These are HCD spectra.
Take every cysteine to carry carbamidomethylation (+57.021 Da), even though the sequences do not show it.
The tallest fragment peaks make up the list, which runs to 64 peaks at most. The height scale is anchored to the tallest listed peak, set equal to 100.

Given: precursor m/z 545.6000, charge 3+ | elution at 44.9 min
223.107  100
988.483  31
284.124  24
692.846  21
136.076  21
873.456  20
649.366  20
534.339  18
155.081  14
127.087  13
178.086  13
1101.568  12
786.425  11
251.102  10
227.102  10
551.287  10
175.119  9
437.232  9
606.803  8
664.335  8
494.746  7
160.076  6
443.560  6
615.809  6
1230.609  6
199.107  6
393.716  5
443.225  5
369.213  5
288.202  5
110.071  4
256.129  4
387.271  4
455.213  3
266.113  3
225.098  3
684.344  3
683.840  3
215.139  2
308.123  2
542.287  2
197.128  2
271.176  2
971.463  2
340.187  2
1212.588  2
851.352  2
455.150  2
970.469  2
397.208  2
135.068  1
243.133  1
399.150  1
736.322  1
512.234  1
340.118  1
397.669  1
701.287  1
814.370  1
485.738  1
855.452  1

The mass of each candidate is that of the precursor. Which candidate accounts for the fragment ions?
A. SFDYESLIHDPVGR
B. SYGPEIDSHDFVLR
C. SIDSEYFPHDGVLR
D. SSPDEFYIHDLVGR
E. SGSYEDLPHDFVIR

It is B, SYGPEIDSHDFVLR. The number of matched b and y ions is 1 for A, 19 for B, 3 for C, 1 for D and 7 for E.

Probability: 0.99
Marked peaks: 110.07 = immonium H, 127.09 = internal GP-CO, 136.08 = immonium Y, 155.08 = internal GP, 175.12 = y1, 199.11 = internal PE-CO, 215.14 = internal EI-CO, 223.11 = a2, 225.10 = internal SH, 227.10 = internal PE, 243.13 = internal EI, 251.10 = b2, 266.11 = internal GPE-H2O, 271.18 = y2-NH3, 284.12 = internal GPE, 288.20 = y2, 308.12 = b3, 340.19 = internal PEI, 387.27 = y3, 393.72 = y6 2+, 397.21 = internal GPEI, 437.23 = y7 2+, 443.23 = y11 3+, 443.56 = y11 3+ M+1, 455.15 = internal DSHD, 455.21 = internal PEID, 485.74 = y8-H2O 2+, 494.75 = y8 2+, 534.34 = y4, 542.29 = y9-H2O 2+, 551.29 = y9 2+, 606.80 = y10-H2O 2+, 615.81 = y10 2+, 649.37 = y5, 664.34 = y11 2+, 683.84 = y12-H2O 2+, 684.34 = y12-H2O 2+ M+1, 692.85 = y12 2+, 786.43 = y6, 855.45 = y7-H2O, 873.46 = y7, 970.47 = y8-H2O, 971.46 = y8-NH3, 988.48 = y8, 1101.57 = y9, 1230.61 = y10